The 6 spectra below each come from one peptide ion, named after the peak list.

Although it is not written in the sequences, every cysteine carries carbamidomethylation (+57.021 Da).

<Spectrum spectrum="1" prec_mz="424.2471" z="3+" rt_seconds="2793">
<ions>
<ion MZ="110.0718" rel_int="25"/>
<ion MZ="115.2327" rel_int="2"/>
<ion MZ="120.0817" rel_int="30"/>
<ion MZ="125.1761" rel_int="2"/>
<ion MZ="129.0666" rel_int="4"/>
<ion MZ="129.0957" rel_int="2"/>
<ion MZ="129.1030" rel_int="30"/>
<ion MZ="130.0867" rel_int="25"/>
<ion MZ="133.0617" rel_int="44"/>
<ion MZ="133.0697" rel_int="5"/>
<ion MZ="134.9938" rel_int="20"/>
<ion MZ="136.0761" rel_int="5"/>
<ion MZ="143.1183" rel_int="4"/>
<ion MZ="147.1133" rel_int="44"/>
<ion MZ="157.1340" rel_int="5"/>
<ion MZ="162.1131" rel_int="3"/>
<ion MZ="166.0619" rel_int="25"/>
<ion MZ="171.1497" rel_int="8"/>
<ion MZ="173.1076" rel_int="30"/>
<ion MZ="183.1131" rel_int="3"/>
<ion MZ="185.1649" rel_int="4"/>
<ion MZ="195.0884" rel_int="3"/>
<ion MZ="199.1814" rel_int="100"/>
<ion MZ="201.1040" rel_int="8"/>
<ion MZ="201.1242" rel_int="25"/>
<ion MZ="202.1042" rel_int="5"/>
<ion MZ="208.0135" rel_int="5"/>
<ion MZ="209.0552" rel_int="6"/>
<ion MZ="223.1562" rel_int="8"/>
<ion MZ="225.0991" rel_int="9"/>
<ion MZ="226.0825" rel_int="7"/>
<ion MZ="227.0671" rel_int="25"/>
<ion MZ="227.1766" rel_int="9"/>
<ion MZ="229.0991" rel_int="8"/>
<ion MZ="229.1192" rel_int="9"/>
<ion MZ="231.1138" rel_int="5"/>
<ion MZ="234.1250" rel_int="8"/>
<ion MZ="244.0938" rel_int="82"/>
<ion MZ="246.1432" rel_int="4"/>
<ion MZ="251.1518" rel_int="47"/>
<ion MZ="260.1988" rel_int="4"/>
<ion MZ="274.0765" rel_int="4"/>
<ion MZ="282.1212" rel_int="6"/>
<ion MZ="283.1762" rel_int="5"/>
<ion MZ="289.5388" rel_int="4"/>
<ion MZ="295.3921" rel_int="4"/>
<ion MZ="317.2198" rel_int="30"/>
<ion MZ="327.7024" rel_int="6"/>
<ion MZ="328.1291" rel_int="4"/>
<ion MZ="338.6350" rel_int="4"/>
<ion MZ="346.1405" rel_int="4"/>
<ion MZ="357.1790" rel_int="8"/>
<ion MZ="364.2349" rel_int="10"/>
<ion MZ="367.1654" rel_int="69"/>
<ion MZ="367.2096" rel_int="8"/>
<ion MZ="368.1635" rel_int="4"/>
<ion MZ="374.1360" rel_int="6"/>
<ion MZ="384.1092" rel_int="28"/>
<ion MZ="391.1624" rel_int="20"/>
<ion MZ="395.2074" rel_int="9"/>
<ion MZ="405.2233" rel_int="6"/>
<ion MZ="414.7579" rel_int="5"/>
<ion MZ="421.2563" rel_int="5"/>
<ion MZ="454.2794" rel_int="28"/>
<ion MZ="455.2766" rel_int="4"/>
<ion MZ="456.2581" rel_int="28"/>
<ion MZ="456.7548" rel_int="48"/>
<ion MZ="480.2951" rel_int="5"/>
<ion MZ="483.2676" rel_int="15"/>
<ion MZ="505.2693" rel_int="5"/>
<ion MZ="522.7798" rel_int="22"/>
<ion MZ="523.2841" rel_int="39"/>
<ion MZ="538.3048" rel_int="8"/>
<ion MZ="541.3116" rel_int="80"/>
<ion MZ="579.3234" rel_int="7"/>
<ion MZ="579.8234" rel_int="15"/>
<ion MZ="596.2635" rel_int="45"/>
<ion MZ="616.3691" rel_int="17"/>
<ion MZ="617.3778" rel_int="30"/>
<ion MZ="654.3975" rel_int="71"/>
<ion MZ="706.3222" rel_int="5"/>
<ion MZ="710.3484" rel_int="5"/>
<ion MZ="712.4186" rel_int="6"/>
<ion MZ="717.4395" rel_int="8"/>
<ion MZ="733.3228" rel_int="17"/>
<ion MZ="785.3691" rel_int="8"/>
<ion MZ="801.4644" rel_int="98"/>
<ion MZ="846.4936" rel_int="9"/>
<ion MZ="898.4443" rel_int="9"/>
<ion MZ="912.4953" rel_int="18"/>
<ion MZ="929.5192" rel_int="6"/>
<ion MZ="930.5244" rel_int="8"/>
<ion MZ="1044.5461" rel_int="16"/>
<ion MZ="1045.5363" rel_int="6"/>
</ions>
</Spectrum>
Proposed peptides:
  IIDQFLSHGIK - very high, 99%
Formula: C59H95N15O16
Precursor error: +8.9 ppm
Source protein: Protein tyrosine phosphatase domain-containing protein 1 (PTPDC1, A2A3K4)
Peaks accounted for:
- 147.1133: y1
- 260.1988: y2
- 317.2198: y3
- 454.2794: y4
- 541.3116: y5
- 654.3975: y6
- 327.7024: y6++
- 801.4644: y7
- 929.5192: y8
- 1044.5461: y9
- 522.7798: y9++
- 579.3234: y10++
- 227.1766: b2
- 129.1030: y1-H2O
- 130.0867: y1-NH3
- 912.4953: y8-NH3
- 456.2581: y8-H2O++
- 456.7548: y8-NH3++
- 199.1814: a2
- 183.1131: internal-LS-H2O
- 195.0884: internal-HG
- 201.1242: internal-LS
- 225.0991: internal-SH
- 229.1192: internal-ID
- 244.0938: internal-DQ
- 282.1212: internal-SHG
- 357.1790: internal-IDQ
- 391.1624: internal-DQF
- 395.2074: internal-LSHG
- 110.0718: imm. H
- 120.0817: imm. F

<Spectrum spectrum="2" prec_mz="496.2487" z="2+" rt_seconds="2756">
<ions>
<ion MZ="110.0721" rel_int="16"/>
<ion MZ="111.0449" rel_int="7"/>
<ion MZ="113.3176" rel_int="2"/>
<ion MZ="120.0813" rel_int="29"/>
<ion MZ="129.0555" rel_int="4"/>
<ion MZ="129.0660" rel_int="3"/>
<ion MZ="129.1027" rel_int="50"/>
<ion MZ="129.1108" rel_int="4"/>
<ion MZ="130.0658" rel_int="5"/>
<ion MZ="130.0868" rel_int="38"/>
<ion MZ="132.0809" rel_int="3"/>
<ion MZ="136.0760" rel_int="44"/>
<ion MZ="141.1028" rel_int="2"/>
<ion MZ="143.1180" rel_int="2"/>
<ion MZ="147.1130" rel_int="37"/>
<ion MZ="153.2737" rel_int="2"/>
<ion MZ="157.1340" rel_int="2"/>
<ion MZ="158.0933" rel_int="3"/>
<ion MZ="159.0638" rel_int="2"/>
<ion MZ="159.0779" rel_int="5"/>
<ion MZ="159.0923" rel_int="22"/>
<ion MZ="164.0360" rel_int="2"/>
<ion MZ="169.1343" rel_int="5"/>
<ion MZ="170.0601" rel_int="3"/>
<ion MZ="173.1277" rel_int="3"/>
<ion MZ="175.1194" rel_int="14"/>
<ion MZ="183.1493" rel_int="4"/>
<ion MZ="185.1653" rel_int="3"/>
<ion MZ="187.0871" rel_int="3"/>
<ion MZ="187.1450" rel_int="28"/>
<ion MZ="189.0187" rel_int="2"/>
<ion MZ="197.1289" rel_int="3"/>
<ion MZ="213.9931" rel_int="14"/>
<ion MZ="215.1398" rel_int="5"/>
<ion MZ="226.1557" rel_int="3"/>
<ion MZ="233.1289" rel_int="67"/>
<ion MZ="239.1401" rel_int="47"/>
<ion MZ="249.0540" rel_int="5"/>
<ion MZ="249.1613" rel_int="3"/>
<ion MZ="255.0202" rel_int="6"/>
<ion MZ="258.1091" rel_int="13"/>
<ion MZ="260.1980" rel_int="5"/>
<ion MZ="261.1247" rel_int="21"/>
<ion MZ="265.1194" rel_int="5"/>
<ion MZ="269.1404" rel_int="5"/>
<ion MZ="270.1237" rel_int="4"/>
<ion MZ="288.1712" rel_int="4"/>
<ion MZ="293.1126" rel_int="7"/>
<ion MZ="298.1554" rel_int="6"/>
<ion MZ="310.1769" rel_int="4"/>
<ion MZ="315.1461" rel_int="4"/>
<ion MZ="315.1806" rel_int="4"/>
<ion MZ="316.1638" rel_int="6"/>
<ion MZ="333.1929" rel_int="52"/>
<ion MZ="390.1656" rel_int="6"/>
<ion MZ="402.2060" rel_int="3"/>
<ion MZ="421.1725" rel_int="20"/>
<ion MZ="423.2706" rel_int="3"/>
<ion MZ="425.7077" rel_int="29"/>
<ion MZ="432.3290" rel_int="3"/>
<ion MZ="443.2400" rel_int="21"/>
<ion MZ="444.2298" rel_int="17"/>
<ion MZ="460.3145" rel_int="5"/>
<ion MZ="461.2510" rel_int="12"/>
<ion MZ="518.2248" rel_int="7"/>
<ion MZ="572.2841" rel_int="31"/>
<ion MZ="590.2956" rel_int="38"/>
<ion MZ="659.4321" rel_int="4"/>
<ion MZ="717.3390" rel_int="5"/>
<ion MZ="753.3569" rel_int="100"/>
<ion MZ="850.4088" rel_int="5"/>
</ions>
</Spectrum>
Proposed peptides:
  [Acetyl]-VPYEQWK - very high, 99%
Formula: C48H66N10O13
Precursor error: +1.8 ppm
Peaks accounted for:
- 147.1130: y1
- 333.1929: y2
- 461.2510: y3
- 590.2956: y4
- 753.3569: y5
- 850.4088: y6
- 425.7077: y6++
- 239.1401: b2
- 402.2060: b3
- 129.1027: y1-H2O
- 130.0868: y1-NH3
- 315.1806: y2-H2O
- 316.1638: y2-NH3
- 443.2400: y3-H2O
- 444.2298: y3-NH3
- 572.2841: y4-H2O
- 233.1289: internal-PY-CO
- 258.1091: internal-EQ
- 261.1247: internal-PY
- 265.1194: internal-YE-CO
- 293.1126: internal-YE
- 315.1461: internal-QW
- 390.1656: internal-PYE
- 421.1725: internal-YEQ
- 518.2248: internal-PYEQ
- 136.0760: imm. Y
- 159.0923: imm. W

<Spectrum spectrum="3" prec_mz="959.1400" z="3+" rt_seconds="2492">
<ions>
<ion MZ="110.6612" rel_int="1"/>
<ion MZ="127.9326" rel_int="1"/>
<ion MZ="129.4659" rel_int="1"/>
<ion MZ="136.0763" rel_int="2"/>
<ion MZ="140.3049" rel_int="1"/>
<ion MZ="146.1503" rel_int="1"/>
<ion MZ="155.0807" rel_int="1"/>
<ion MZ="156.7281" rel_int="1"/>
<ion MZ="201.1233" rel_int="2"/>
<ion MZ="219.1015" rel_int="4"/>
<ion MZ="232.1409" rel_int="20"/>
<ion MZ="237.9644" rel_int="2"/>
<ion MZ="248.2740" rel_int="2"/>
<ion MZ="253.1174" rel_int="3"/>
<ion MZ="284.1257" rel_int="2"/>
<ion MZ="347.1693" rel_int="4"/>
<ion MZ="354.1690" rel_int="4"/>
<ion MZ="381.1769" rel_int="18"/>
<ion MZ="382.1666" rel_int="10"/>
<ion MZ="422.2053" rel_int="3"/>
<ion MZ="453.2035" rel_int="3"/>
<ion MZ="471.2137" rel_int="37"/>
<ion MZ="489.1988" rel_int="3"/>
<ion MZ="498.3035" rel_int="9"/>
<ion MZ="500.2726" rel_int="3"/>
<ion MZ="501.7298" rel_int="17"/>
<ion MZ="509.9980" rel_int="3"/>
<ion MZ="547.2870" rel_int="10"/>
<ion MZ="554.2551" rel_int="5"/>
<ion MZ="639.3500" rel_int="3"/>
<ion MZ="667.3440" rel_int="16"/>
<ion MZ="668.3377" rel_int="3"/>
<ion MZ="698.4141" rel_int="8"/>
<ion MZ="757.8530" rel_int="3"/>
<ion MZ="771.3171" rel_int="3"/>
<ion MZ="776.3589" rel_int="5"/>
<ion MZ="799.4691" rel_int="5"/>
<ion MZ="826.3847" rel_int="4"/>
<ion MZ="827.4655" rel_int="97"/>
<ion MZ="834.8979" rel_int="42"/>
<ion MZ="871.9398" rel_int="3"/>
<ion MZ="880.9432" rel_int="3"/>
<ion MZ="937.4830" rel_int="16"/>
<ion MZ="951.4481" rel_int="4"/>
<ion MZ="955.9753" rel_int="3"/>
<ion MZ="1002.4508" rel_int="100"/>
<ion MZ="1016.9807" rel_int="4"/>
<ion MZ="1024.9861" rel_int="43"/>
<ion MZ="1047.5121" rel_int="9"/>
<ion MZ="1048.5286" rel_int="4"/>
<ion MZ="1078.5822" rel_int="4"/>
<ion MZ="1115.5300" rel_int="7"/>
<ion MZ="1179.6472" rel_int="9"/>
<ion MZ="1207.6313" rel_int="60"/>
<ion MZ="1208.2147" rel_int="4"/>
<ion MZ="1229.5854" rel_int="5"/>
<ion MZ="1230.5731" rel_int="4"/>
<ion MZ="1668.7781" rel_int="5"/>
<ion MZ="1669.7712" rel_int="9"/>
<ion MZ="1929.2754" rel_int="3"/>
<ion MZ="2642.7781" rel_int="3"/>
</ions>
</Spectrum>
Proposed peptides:
  RLLDSLEPPGEPGPSTNIPENDTVDGR - very high, 99%
Formula: C121H195N35O46
Precursor error: -0.5 ppm
Source protein: Protein TFG (TFG, Q92734)
Peaks accounted for:
- 232.1409: y2
- 347.1693: y3
- 547.2870: y5
- 776.3589: y7
- 453.2035: y8++
- 1002.4508: y9
- 501.7298: y9++
- 1115.5300: y10
- 1229.5854: y11
- 757.8530: y14++
- 1668.7781: y16
- 834.8979: y16++
- 1024.9861: y20++
- 498.3035: b4
- 698.4141: b6
- 827.4655: b7
- 1078.5822: b10
- 1207.6313: b11
- 880.9432: b17++
- 937.4830: b18++
- 826.3847: y16-NH3++
- 871.9398: b17-H2O++
- 799.4691: a7
- 1179.6472: a11
- 155.0807: internal-PG
- 201.1233: internal-SL
- 284.1257: internal-PGE
- 381.1769: internal-EPPG
- 554.2551: internal-PGPSTN
- 1669.7712: y16 M+1

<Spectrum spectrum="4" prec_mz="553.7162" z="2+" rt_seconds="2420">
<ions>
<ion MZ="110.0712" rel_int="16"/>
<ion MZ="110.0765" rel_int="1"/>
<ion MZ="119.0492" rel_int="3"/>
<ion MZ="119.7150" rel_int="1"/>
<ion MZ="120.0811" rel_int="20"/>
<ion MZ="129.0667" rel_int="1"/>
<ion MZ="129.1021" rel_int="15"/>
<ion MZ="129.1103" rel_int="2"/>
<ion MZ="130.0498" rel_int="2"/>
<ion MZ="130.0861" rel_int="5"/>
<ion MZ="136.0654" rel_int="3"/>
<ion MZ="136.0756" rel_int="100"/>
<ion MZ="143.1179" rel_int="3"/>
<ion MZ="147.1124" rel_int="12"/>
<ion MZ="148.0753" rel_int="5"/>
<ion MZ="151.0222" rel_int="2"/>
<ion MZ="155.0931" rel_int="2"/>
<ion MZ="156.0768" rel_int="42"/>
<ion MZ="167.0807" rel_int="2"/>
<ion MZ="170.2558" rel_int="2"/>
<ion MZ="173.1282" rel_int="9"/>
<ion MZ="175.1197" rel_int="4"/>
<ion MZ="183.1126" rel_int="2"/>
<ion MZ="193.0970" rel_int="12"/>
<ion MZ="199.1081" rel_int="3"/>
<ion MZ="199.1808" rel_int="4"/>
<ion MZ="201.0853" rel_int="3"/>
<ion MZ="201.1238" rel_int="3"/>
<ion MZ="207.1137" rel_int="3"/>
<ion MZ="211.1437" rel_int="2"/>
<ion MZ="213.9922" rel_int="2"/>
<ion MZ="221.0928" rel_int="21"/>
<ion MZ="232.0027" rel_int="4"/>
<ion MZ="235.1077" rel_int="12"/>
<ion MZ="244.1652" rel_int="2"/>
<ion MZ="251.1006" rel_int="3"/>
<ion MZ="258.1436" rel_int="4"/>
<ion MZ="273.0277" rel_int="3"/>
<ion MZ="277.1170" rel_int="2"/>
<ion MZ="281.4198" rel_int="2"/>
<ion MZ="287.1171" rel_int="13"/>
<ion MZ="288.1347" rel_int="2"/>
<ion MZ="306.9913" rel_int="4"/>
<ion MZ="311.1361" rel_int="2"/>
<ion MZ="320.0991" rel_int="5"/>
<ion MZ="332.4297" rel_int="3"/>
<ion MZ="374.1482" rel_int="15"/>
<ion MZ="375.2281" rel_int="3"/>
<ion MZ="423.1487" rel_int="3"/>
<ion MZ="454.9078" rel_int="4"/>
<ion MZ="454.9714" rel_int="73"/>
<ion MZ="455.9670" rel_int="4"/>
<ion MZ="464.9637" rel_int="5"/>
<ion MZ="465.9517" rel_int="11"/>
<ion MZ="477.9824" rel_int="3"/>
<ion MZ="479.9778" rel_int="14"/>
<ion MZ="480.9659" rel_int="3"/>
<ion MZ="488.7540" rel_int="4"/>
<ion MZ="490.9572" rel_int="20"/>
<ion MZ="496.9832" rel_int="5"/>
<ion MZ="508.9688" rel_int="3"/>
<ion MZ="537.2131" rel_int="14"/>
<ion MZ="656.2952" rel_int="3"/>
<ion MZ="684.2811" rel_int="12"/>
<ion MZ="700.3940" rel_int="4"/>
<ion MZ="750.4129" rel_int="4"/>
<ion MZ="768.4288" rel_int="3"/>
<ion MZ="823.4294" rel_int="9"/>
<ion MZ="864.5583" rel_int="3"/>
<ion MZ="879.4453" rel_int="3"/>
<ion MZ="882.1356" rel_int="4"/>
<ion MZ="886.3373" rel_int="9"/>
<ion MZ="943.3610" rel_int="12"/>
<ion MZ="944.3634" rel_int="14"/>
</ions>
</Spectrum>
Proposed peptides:
  YGSDFYSMH - very high, 99%
Formula: C50H63N11O16S
Precursor error: +0.3 ppm
Source protein: Archaemetzincin-2 (AMZ2, Q86W34)
Peaks accounted for:
- 156.0768: y1
- 287.1171: y2
- 374.1482: y3
- 537.2131: y4
- 684.2811: y5
- 886.3373: y7
- 943.3610: y8
- 221.0928: b2
- 423.1487: b4
- 193.0970: a2
- 251.1006: internal-YS
- 311.1361: internal-FY
- 110.0712: imm. H
- 120.0811: imm. F
- 136.0756: imm. Y

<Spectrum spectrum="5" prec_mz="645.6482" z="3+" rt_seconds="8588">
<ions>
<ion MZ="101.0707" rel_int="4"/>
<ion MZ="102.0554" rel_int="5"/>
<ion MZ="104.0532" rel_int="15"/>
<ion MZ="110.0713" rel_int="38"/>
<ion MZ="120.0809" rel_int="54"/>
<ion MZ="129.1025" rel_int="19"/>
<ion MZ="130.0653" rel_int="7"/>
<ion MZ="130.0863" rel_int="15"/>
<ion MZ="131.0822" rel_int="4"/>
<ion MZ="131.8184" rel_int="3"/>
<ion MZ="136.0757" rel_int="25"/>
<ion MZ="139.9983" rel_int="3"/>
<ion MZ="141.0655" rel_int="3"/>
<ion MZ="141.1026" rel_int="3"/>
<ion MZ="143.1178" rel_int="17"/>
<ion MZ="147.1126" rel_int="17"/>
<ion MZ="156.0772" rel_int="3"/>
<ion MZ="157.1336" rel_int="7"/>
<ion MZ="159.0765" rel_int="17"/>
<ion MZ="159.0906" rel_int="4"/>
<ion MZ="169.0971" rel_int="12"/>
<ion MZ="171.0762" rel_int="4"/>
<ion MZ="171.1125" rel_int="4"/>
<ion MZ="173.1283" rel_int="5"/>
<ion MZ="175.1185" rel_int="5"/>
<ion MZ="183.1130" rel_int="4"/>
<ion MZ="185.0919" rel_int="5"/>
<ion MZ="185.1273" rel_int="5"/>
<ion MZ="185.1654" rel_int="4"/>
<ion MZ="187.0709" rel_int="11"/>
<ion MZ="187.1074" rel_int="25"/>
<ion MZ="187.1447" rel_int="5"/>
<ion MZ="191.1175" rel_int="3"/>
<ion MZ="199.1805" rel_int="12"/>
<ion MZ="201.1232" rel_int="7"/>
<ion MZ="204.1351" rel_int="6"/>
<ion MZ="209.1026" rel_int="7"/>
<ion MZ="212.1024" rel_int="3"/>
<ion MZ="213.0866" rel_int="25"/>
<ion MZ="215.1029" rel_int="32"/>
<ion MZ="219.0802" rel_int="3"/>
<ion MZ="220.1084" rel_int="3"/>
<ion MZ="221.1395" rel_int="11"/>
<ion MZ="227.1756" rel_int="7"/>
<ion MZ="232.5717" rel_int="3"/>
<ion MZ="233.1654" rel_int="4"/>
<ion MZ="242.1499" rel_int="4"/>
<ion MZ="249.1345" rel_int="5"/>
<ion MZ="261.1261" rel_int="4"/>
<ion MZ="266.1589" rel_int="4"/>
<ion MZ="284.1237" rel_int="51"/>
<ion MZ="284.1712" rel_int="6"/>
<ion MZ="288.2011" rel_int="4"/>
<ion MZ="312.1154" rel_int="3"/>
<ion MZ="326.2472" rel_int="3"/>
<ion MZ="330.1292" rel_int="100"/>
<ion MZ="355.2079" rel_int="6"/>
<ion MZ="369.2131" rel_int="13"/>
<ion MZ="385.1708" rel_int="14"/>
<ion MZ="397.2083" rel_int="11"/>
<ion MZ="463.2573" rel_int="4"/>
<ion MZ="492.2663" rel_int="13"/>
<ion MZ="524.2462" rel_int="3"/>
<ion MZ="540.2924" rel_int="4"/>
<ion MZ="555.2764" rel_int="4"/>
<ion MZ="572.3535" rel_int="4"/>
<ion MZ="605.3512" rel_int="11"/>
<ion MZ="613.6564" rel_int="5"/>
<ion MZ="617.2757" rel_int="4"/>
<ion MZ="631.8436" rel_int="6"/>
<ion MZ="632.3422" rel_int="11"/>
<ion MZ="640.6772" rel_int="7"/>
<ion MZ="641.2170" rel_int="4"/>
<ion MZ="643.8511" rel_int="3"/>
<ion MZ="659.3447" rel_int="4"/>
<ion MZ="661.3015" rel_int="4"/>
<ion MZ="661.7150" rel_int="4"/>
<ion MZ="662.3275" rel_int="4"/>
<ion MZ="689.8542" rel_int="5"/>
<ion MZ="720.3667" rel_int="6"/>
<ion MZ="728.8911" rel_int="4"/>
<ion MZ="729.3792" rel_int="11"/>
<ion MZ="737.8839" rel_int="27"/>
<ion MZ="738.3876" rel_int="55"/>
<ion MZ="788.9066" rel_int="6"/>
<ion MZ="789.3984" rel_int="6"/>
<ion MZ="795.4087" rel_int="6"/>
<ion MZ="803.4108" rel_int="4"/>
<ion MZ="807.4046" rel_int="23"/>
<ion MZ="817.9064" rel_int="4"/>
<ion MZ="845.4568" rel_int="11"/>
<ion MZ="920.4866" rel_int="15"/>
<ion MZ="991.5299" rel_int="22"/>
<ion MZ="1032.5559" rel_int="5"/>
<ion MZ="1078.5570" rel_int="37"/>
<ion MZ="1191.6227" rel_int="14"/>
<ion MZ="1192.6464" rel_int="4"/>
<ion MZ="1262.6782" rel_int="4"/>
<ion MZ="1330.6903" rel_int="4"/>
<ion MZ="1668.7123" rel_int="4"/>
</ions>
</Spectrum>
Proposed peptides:
  VDDMPN[Deamidated]ALSALSDLHAHK - very high, 99%
Formula: C82H131N23O29S
Precursor error: +1.2 ppm
Source protein: Hemoglobin subunit alpha (HBA1, P69905)
Peaks accounted for:
- 147.1126: y1
- 284.1712: y2
- 355.2079: y3
- 492.2663: y4
- 605.3512: y5
- 807.4046: y7
- 920.4866: y8
- 991.5299: y9
- 1078.5570: y10
- 1262.6782: y12
- 631.8436: y12++
- 737.8839: y14++
- 803.4108: y15++
- 215.1029: b2
- 330.1292: b3
- 129.1025: y1-H2O
- 130.0863: y1-NH3
- 266.1589: y2-H2O
- 789.3984: y7-H2O
- 729.3792: y14-NH3++
- 312.1154: b3-H2O
- 187.1074: a2
- 131.0822: internal-SA-CO
- 141.0655: internal-SA-H2O
- 157.1336: internal-AL-CO
- 159.0765: internal-SA
- 173.1283: internal-LS-CO
- 183.1130: internal-LS-H2O
- 185.0919: internal-PN[Deamidated]-CO
- 185.1273: internal-AL
- 187.0709: internal-N[Deamidated]A
- 201.1232: internal-LS
- 209.1026: internal-HA
- 213.0866: internal-PN[Deamidated]
- 284.1237: internal-PN[Deamidated]A
- 397.2083: internal-PN[Deamidated]AL
- 555.2764: internal-PN[Deamidated]ALSA
- 104.0532: imm. M
- 110.0713: imm. H

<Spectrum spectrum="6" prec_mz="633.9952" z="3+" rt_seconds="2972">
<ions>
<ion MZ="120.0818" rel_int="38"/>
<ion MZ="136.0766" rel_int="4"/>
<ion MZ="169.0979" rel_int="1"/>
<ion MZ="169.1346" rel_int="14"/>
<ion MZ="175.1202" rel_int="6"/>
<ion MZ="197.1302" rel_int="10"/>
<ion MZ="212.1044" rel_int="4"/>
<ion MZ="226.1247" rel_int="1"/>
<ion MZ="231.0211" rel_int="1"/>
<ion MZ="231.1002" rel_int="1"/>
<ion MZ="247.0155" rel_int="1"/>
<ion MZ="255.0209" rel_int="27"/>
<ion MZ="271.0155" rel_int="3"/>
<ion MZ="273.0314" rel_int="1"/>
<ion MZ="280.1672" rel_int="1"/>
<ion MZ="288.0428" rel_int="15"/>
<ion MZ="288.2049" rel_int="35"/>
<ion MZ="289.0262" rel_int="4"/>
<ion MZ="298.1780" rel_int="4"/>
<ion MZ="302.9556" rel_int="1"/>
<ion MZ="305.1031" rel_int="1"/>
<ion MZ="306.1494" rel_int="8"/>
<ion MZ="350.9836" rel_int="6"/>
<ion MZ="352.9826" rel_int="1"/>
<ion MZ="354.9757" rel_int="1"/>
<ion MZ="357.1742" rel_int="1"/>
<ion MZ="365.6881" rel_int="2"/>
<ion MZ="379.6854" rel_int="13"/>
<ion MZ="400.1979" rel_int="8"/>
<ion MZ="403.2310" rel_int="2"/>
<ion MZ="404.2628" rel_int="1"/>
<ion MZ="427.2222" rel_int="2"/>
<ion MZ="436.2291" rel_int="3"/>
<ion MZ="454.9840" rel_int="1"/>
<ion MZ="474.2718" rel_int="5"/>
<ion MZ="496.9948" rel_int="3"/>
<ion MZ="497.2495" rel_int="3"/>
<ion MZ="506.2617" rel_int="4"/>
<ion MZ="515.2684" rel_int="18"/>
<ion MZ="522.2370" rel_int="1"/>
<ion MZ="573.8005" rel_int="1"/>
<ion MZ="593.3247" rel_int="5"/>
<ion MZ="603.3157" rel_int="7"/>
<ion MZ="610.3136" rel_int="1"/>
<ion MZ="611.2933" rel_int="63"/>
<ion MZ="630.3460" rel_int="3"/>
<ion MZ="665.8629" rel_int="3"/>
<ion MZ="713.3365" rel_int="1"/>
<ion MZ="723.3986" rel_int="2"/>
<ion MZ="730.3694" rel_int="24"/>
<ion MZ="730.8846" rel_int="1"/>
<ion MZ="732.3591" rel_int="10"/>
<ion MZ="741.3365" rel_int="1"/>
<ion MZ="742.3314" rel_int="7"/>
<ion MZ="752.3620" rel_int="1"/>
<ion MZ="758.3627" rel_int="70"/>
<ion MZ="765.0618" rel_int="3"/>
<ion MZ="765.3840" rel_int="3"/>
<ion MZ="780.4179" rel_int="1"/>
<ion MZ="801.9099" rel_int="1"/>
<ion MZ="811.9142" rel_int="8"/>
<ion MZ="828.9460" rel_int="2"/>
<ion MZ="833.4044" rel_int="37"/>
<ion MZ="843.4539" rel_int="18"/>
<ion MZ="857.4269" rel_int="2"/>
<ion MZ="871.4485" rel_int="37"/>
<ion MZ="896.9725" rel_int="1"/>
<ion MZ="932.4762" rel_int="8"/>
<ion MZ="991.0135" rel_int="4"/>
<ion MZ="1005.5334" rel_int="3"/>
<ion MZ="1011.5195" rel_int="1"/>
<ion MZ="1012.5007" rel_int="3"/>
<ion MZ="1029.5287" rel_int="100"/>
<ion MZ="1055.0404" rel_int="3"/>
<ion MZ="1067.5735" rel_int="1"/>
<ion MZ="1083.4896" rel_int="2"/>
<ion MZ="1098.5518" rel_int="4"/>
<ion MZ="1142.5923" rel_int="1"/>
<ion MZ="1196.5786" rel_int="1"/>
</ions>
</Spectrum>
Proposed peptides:
  RGGEPNFLPVTEEADIR - very high, 99%
Formula: C82H130N24O28
Precursor error: +8.0 ppm
Source protein: Integral membrane protein 2A (ITM2A, O43736)
Peaks accounted for:
- 175.1202: y1
- 288.2049: y2
- 403.2310: y3
- 474.2718: y4
- 603.3157: y5
- 732.3591: y6
- 833.4044: y7
- 932.4762: y8
- 1029.5287: y9
- 515.2684: y9++
- 400.1979: b4
- 497.2495: b5
- 611.2933: b6
- 306.1494: b6++
- 758.3627: b7
- 379.6854: b7++
- 871.4485: b8
- 436.2291: b8++
- 1067.5735: b10
- 1011.5195: y9-H2O
- 1012.5007: y9-NH3
- 506.2617: y9-H2O++
- 741.3365: b7-NH3
- 427.2222: b8-H2O++
- 730.3694: a7
- 843.4539: a8
- 169.1346: internal-PV-CO
- 197.1302: internal-PV
- 212.1044: internal-PN
- 231.1002: internal-TE
- 280.1672: internal-PVT-H2O
- 298.1780: internal-PVT
- 120.0818: imm. F

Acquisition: Sample species: Homo sapiens. Fragmentation mode: HCD.